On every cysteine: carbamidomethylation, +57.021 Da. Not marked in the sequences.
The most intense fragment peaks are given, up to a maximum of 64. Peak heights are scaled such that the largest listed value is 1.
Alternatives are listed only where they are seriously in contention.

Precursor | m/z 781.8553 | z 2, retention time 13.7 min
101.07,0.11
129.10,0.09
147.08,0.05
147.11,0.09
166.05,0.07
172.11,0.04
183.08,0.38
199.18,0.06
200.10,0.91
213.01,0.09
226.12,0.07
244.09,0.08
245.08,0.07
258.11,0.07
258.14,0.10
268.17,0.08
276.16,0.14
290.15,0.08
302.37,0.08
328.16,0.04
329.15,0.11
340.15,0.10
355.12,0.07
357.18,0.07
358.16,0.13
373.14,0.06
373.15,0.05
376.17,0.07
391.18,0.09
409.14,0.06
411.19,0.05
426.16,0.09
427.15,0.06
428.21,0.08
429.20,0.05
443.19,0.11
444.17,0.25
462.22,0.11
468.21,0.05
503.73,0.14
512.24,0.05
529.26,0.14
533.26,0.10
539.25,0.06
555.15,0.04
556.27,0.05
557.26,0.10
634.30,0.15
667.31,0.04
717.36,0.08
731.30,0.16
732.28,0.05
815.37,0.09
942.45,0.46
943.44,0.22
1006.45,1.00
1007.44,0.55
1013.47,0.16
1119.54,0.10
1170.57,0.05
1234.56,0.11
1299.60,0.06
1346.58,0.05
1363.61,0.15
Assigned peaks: 147.11 = y1, 276.16 = y2, 391.18 = y3, 462.22 = y4, 533.26 = y5, 634.30 = y6, 1006.45 = y9, 503.73 = y9^2+, 1119.54 = y10, 1234.56 = y11, 1363.61 = y12, 200.10 = b2, 329.15 = b3, 444.17 = b4, 557.26 = b5, 129.10 = y1-H2O, 258.14 = y2-H2O, 942.45 = y9-CH4SO, 1170.57 = y11-CH4SO, 1299.60 = y12-CH4SO, 1346.58 = y12-NH3, 183.08 = b2-NH3, 426.16 = b4-H2O, 427.15 = b4-NH3, 539.25 = b5-H2O, 172.11 = a2, 529.26 = a5, 226.12 = PQ internal, 245.08 = Q(deam)D internal, 258.11 = QQ(deam) internal, 358.16 = Q(deam)DL internal, 373.14 = QQ(deam)D internal, 373.15 = PQM(ox) internal, 101.07 = imm. Q
Assignment: AQQ(deam)DLPQM(ox)TAADEK [confident]
Theoretical neutral mass: 1561.6930 Da; Share of listed intensity explained: 67%; Residues whose order the peaks leave open: A1-Q2, P6-M8

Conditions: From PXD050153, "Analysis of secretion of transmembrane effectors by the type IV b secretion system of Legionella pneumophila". Organism(s): Legionella pneumophila. The sample was digested using trypsin. The spectra come from Q Exactive, and fragmentation was by HCD.